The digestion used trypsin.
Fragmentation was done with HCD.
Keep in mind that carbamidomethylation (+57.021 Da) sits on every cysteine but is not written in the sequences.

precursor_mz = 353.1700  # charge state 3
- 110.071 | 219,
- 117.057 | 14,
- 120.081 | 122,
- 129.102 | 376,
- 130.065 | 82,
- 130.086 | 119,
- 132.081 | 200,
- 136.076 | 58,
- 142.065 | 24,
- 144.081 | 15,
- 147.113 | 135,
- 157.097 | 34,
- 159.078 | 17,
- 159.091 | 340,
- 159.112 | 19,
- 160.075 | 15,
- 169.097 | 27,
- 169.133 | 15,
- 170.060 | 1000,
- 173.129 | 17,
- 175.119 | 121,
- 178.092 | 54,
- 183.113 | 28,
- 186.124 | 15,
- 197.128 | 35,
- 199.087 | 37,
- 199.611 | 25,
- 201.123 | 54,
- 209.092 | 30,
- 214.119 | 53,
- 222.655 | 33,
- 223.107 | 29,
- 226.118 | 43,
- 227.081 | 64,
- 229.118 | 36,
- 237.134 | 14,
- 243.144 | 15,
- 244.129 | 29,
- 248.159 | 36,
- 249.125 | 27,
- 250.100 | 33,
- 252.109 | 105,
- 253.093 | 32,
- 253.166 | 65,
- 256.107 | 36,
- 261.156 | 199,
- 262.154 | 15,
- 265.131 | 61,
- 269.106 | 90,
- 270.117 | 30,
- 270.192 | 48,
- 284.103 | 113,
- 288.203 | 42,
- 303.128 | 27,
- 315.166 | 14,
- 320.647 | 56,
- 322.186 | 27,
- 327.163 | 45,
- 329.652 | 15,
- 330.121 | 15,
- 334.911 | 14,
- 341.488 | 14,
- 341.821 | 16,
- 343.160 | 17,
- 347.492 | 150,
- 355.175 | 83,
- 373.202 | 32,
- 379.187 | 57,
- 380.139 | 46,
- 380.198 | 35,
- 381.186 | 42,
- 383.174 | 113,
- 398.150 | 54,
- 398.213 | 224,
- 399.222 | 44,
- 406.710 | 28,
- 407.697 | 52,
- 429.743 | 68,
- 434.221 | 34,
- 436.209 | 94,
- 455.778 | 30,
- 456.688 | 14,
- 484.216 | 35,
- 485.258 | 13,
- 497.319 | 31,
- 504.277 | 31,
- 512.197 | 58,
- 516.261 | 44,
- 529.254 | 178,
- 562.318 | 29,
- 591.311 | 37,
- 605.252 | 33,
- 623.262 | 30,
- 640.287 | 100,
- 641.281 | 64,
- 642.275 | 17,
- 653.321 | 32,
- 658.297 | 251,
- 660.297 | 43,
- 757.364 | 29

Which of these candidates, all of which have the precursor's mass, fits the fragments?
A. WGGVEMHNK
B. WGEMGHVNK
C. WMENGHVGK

A; WGGVEMHNK. Matched b and y ions per candidate: 12 for A, 4 for B and 2 for C.

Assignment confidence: secure
Annotation: y1-H2O (129.102); W immonium (159.091); y5 (658.297); y3 (398.213); H immonium (110.071); y2 (261.156); y4 (529.254); prec-NH3(3+) (347.492); y1 (147.113); y1-NH3 (130.086); y5-H2O (640.287); y8(2+) (436.209); y4(2+) (265.131); y6(2+) (379.187); y5-H2O(2+) (320.647); internal EMH (398.150); internal GGV (214.119); y7(2+) (407.697); internal EMH-H2O (380.139); y3-NH3 (381.186); y2-NH3 (244.129); y6 (757.364); y3(2+) (199.611); b6-H2O (642.275); internal GGVE (343.160); y2-H2O (243.144); y5(2+) (329.652)